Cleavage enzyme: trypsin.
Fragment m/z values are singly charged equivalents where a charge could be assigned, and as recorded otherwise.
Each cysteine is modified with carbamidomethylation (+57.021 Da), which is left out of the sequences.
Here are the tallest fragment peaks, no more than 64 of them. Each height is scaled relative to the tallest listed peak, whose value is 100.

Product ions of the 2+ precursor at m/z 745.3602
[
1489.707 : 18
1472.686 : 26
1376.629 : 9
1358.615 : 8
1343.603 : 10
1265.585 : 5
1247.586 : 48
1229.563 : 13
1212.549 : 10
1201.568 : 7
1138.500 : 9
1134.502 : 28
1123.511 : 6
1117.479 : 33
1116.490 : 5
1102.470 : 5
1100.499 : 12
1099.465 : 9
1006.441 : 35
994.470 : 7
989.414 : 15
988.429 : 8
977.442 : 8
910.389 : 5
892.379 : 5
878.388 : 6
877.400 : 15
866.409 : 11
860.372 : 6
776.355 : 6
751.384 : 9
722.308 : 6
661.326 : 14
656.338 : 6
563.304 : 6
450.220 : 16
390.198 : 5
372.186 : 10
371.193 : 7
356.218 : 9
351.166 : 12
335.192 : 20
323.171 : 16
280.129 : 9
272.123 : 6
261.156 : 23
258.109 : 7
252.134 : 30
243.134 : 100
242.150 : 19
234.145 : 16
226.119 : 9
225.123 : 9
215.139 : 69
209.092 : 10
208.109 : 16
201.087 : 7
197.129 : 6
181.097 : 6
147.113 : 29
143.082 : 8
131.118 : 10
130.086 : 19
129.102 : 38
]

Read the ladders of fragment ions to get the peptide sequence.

The precursor at m/z 745.3602, charge 2+, has a neutral mass of 1488.706 Da.

y-ion ladder, read starting at the C-terminus, from H2O plus a proton (19.018):
y1 147.113: +128.095 = K
y2 261.156: +114.043 = N
y3 390.198: +129.042 = E
y5 661.326: +271.128 = possibly D + R
y6 776.355: +115.029 = D
y7 877.400: +101.045 = T
y8 1006.441: +129.041 = E
y9 1134.502: +128.061 = Q
y10 1247.586: +113.084 = L/I
y11 1376.629: +129.043 = E
Subtract the last y ion from the whole peptide (MH+): 113.08 = L/I

Reading the b ions from the N-terminus, with a proton (1.007) as the start:
b2 243.134: +242.127 = possibly E + L/I, or K + N
b3 356.218: +113.084 = L/I
b 1229.563: +873.345 = a gap (residues unknown)
b 1343.603: +114.040 = N
Gap between the last b ion and the whole peptide (MH+, less water): 128.10 = K

Result: LELQETD<271.128>ENK, incomplete where a mass is shown. Any L could be I.

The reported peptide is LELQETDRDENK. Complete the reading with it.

- RD: calculated 271.128, observed 271.128
Peptide mass: 1488.706 Da (calculated).

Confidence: 0.99
Identified fragments: 129.102 = y1-H2O, 130.086 = y1-NH3, 147.113 = y1, 215.139 = a2, 225.123 = b2-H2O, 242.150 = LQ internal, 243.134 = b2, 258.109 = QE internal, 261.156 = y2, 356.218 = b3, 371.193 = ELQ internal, 372.186 = y3-H2O, 390.198 = y3, 661.326 = y5, 776.355 = y6, 860.372 = y7-NH3, 877.400 = y7, 988.429 = y8-H2O, 989.414 = y8-NH3, 1006.441 = y8, 1116.490 = y9-H2O, 1117.479 = y9-NH3, 1134.502 = y9, 1201.568 = a10, 1229.563 = b10, 1247.586 = y10, 1343.603 = b11, 1358.615 = y11-H2O, 1376.629 = y11, 1489.707 = parent